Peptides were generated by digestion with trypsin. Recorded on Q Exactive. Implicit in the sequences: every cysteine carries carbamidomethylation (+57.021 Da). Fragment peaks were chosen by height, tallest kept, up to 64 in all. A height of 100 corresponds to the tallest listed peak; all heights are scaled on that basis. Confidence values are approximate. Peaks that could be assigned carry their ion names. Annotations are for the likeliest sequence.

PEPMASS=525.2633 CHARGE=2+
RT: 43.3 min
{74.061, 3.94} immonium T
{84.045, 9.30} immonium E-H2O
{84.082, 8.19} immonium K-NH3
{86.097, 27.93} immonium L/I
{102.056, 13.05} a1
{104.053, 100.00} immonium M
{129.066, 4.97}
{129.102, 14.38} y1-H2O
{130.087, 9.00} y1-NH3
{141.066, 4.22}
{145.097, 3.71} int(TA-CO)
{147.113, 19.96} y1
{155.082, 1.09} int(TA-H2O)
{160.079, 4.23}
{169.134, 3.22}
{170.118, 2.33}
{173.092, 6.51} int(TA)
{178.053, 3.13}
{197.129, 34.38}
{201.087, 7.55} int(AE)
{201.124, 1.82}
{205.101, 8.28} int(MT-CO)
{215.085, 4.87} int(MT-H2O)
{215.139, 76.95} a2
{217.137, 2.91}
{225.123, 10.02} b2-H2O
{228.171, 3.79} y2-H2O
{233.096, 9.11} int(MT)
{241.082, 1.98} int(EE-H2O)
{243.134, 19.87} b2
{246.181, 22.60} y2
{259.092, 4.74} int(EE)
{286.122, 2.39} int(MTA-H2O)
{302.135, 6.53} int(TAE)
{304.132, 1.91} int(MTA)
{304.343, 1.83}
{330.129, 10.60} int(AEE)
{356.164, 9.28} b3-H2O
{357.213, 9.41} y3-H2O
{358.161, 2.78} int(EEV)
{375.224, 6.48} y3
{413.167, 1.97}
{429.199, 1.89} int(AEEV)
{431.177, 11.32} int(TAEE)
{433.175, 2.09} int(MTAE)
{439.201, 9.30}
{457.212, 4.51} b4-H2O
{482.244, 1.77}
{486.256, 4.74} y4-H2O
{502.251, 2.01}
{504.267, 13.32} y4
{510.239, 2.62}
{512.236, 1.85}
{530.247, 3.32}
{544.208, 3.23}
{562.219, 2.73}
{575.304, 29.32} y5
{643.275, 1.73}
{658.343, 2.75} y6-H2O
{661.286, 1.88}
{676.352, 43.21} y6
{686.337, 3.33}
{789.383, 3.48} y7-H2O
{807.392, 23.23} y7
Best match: ELMTAEEVK (prob. 99%)
PTMs: none
Share of listed intensity explained: 85%
Observed mass: 1048.512 Da